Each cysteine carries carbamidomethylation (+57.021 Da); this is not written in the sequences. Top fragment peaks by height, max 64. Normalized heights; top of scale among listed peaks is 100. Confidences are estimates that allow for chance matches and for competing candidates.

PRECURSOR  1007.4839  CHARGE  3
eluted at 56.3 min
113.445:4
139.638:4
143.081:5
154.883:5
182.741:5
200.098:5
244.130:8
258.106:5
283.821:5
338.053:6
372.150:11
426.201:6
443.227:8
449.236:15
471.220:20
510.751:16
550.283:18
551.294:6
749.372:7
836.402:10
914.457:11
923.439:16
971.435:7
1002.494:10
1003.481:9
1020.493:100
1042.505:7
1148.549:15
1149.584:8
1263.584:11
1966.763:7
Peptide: AADNVSDKLQSVGISSGGADGAPSSAQTGGTSK
Estimated confidence: 0.90
PTMs: none
Calculated mass: 3019.4330 Da
Precursor error: -1.0 ppm
Cleavages seen: 14 of 32
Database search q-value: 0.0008
Stretches of unproven order: S6-L9, S11-A19, G21-A22, A26-Q27, G29-K33
Peak identities: 449.236: y5+; 550.283: y6+; 749.372: y8+; 836.402: y9+; 923.439: y10+; 1020.493: y11+; 510.751: y11++; 1148.549: y13+; 1263.584: y14+; 143.081: b2+; 258.106: b3+; 372.150: b4+; 471.220: b5+; 914.457: b9+; 1042.505: b10+; 1002.494: y11-H2O+; 1003.481: y11-NH3+; 244.130: int DK

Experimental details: The sample under study is from Arabidopsis thaliana. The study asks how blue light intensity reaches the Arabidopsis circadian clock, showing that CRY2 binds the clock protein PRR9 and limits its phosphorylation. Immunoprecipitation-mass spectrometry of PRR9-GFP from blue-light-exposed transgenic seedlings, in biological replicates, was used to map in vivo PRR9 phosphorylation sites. Conditions of this sample: genotype: PRR9:PRR9-GFP transgenic; material: seedlings; treatment: blue light 40 µmol m-2 s-1; time: 5 h blue light from ZT0 (ZT5); medium: MS medium with 3% sucrose; extract: GFP-Trap immunoprecipitation of PRR9-GFP, on-bead trypsin digest. The enzyme used for digestion was trypsin. Peptides were fragmented with HCD and the spectra were recorded on Orbitrap Fusion Lumos.